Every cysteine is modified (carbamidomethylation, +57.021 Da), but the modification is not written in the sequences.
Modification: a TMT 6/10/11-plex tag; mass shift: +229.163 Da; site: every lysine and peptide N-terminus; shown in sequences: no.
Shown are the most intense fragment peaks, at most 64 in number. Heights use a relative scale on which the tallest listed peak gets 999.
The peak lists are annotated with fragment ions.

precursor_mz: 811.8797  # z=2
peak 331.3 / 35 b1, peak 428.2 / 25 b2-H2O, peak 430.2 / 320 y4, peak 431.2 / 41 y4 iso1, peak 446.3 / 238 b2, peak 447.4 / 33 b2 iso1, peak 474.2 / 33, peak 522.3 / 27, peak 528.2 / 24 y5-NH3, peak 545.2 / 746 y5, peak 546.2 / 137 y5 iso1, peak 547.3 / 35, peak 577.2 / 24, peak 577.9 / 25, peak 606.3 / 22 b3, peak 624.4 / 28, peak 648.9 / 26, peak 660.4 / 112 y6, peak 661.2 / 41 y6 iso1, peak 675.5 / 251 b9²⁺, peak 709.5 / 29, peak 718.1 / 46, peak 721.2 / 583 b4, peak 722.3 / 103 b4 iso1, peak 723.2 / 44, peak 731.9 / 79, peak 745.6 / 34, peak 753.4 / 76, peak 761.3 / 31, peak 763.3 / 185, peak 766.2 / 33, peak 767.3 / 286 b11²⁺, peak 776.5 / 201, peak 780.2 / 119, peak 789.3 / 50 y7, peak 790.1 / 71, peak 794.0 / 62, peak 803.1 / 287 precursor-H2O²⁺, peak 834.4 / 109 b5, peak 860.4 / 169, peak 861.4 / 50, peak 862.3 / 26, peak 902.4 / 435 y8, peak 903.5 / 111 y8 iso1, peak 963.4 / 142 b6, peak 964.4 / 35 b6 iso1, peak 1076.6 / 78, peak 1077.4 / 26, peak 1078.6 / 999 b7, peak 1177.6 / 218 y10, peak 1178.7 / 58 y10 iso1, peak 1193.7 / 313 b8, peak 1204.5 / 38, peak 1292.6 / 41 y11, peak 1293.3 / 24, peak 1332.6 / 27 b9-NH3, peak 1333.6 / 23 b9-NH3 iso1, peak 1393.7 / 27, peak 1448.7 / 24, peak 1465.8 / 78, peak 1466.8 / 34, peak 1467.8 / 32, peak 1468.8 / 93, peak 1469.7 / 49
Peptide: TDCDIEDDRLAA (very high)
Mods: only the fixed ones | Calculated mass: 1621.7457 Da | Error: -0.5 ppm

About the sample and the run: The sample comes from Homo sapiens. Conditions of this sample: material: cells (streptavidin-enriched proximity-labeled proteins); genotype: doxycycline-inducible AT1R-APEX overexpression; extract: biotin-streptavidin enrichment; method: TMT multiplexed labeling, Orbitrap. Proteolysis: trypsin. Fragmentation by CID. Expect fragment mass errors of up to 0.5 m/z.